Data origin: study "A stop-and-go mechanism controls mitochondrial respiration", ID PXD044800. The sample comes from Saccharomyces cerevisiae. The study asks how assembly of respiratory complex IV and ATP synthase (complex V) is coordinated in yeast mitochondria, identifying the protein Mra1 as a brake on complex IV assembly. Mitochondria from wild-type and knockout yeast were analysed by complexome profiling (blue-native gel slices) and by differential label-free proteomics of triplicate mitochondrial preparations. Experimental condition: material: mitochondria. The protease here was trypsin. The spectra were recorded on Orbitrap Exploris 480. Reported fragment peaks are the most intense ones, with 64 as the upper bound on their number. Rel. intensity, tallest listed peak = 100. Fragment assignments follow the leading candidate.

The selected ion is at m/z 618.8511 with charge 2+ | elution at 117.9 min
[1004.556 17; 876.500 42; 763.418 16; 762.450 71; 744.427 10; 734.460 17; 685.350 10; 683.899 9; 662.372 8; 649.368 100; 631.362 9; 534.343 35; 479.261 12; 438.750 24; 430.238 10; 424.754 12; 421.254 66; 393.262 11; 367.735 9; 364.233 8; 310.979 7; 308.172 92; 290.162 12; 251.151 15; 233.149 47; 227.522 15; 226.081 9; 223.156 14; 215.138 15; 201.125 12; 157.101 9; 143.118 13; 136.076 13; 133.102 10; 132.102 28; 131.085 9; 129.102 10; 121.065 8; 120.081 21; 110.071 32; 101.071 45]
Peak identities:
mz,ion
132.102,y1 +L
233.149,y2 +T
308.172,b3 +GIH
421.254,b4 +I
534.343,b5 +I
649.368,b6 +D
762.450,b7 +L
876.500,b8 +N
438.750,b8++
1004.556,b9 +Q
215.138,y2-H2O
685.350,y6-H2O
290.162,b3-H2O
631.362,b6-H2O
430.238,b8-NH3++
143.118,a2
393.262,a4
734.460,a7
223.156,internal IH-CO
251.151,internal IH
364.233,internal IHI
479.261,internal HIID
101.071,imm Q
110.071,imm H
Proposed sequence: GIHIIDLNQTL
Confidence in the match: 99%
Molecular formula: C55H93N15O17; Calculated mass: 1235.6874 Da; Error: +0.2 ppm; Intensity explained: 80%; From protein: Small ribosomal subunit protein uS2m (MRP4, P32902); Location: 216-226; Taxon: Saccharomyces cerevisiae; Measured neutral mass: 1235.688 Da